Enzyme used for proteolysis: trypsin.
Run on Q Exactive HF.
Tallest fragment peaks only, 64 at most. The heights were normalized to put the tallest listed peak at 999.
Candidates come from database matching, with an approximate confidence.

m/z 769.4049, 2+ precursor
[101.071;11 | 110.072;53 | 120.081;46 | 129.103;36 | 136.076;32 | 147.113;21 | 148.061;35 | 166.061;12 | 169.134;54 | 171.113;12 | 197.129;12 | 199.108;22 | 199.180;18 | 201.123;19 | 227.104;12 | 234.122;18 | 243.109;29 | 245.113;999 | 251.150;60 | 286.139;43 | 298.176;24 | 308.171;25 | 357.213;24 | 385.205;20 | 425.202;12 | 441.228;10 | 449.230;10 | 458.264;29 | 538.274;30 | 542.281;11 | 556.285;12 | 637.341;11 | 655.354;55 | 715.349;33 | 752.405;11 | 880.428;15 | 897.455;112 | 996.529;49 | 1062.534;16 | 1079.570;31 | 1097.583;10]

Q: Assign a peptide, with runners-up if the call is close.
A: IHGFTVNQVTPVPE (99%)

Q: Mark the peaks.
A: 245.113 y2, 897.455 b8, 251.150 b2, 655.354 b6, 169.134 internal-PV-CO, 110.072 H immonium, 996.529 b9, 120.081 F immonium, 148.061 y1, 1079.570 b10-H2O, 538.274 b5-H2O, 243.109 internal-NQ, 308.171 b3, 298.176 internal-VTP, 199.108 internal-TP, 385.205 b7²⁺, 201.123 internal-TV, 880.428 b8-NH3, 227.104 y2-H2O, 171.113 internal-TP-CO, 556.285 b5, 197.129 internal-PV, 637.341 b6-H2O, 101.071 Q immonium, 542.281 y5, 1097.583 b10, 441.228 y4, 449.230 b8²⁺

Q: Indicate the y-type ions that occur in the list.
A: y1, y2, y4 and y5.

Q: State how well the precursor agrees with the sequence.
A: The theoretical value, m/z 769.4041, yields a relative error of +1.0 ppm.